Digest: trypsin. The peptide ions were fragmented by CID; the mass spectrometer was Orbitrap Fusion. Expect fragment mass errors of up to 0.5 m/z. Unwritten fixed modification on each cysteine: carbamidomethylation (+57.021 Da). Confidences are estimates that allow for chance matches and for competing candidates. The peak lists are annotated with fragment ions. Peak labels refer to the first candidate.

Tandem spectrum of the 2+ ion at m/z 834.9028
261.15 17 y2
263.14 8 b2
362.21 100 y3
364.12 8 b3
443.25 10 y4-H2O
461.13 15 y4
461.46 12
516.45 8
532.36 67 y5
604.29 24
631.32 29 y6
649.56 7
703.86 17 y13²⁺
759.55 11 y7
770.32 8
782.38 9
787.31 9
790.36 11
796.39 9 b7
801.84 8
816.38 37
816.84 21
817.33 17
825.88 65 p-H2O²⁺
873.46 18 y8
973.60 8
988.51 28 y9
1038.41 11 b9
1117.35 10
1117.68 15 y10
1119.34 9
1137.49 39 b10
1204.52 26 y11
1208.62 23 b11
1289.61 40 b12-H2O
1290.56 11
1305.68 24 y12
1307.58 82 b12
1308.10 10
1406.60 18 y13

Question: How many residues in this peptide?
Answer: 15 residues long.

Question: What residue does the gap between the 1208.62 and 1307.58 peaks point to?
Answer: The residue mass of valine (V) is 99.07, which matches the gap of 98.96.

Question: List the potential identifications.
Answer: VYTTSEDNQVAVTNK
Confidence: 0.99

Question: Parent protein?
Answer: Heat shock protein 70 (AB1Y20_019117, A0AB34JRJ2), residues 438 to 452.